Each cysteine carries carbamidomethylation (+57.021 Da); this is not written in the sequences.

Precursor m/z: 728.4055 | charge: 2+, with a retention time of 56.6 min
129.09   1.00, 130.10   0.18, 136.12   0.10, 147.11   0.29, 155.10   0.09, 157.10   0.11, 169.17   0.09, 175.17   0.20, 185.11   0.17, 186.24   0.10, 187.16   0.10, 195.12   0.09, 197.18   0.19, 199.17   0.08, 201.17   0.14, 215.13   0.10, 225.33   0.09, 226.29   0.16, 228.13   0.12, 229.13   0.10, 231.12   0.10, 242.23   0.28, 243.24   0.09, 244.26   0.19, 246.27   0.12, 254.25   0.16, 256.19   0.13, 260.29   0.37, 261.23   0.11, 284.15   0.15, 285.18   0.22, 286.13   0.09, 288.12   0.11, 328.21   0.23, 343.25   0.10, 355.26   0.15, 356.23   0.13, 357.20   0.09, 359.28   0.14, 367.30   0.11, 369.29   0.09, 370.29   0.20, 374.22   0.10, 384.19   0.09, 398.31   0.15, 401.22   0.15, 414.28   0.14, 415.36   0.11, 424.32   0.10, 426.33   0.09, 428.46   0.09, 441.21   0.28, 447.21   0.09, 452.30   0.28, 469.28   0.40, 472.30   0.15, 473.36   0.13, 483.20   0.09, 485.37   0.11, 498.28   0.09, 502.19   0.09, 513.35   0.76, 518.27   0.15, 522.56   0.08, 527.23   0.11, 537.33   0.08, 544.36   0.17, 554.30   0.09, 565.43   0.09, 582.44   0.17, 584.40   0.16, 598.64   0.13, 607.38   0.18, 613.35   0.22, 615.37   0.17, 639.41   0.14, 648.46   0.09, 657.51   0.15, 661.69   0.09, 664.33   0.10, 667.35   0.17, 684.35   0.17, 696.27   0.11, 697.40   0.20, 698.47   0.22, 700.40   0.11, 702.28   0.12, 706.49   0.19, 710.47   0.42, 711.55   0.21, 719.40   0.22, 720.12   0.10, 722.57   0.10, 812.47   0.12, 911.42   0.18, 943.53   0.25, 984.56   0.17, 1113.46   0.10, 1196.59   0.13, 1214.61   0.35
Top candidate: KITQ[+0.9840]GDDLAPGVLK 99%
Modified residues: deamidation on Q4 | Elemental formula: C64H110N16O22 | Mass error: -1.1 ppm | Share of listed intensity explained: 30% | Cleavages seen: 11 of 13 | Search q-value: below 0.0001 | Precursor neutral mass: 1454.796 Da
Labelled peaks:
y1-H2O+ 129.09
y5+ 513.35
y2+ 260.29
y12+ 1214.61
y1+ 147.11
b2+ 242.23
b9+ 943.53
p-H2O++ 719.40
y7+ 697.40
y10+ 984.56
y6+ 584.40
y4-H2O+ 398.31
b4+ 472.30
y3+ 359.28
b12+ 1196.59
y8+ 812.47
b3+ 343.25
y13++ 664.33

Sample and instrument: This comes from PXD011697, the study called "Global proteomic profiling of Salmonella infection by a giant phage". Sample details: organism: Salmonella enterica serovar Typhimurium; material: cells; medium: M9CA medium with glucose. Protein digestion was performed with trypsin. The peptides were measured on Orbitrap Fusion Lumos. Expect fragment mass errors of up to 0.5 m/z.